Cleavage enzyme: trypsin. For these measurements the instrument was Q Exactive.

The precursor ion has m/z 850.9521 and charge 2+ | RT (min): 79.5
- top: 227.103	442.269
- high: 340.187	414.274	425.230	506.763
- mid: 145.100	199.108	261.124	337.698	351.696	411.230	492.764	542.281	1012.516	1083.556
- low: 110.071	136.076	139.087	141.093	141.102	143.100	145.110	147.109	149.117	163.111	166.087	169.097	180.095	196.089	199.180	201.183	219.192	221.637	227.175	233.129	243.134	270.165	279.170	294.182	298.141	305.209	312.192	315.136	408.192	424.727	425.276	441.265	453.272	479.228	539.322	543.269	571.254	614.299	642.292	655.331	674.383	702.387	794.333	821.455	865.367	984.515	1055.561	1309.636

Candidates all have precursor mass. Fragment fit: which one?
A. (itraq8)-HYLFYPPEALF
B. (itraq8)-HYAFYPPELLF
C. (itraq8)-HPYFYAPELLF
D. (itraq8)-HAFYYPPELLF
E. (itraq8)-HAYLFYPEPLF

C, (itraq8)-HPYFYAPELLF. Matched b and y fragment ions: 3 for A, 7 for B, 11 for C, 7 for D and 3 for E.

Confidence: 99%
Peak assignments: 442.27 [b1+], 340.19 [int PEL], 506.76 [b5++], 414.27 [a1+], 542.28 [b6++], 1083.56 [b6+], 1012.52 [b5+], 702.39 [b3+], 408.19 [int PYF], 279.17 [y2+], 136.08 [imm(Y)], 642.29 [int PYFYA], 166.09 [y1+], 298.14 [int APE], 1309.64 [b8+], 655.33 [b8++], 571.25 [int PYFY], 110.07 [imm(H)], 453.27 [int PELL], 674.38 [a3+], 1055.56 [a6+], 539.32 [b2+], 479.23 [int FYAP]